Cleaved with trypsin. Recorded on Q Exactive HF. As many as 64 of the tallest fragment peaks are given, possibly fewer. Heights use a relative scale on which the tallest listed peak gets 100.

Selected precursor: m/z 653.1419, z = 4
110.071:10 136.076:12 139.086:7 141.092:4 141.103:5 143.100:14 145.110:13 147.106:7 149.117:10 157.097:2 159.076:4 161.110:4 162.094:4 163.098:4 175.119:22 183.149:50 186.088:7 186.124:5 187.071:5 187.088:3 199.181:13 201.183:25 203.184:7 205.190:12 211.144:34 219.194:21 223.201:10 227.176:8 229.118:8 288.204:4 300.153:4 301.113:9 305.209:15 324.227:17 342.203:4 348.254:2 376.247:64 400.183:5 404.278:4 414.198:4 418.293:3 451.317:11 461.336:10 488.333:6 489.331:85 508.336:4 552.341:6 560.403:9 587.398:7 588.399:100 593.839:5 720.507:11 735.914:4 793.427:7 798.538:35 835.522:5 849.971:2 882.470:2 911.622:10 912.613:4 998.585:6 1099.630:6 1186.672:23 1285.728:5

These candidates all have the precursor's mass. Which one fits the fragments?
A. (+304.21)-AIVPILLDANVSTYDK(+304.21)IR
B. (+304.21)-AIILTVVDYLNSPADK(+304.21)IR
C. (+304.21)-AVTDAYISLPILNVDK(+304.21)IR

The peptide is (+304.21)-AIVPILLDANVSTYDK(+304.21)IR (A).

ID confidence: 99%
Assignments: 136.08 imm. Y, 159.08 internal DA-CO, 175.12 y1, 183.15 internal PI-CO, 186.09 internal AN, 187.07 internal DA, 199.18 internal IL-CO, 211.14 internal PI, 227.18 internal IL, 229.12 internal LD, 288.20 y2, 300.15 internal LDA, 301.11 internal DAN, 324.23 internal PIL, 342.20 internal LLD, 348.25 a1, 376.25 b1, 400.18 internal DANV, 414.20 internal LDAN, 461.34 a2, 489.33 b2, 552.34 internal PILLD, 560.40 a3, 588.40 b3, 593.84 y7++, 720.51 y3, 735.91 y10++, 793.43 y11++, 798.54 b5, 835.52 y4, 849.97 y12++, 911.62 b6, 998.59 y5, 1099.63 y6, 1186.67 y7, 1285.73 y8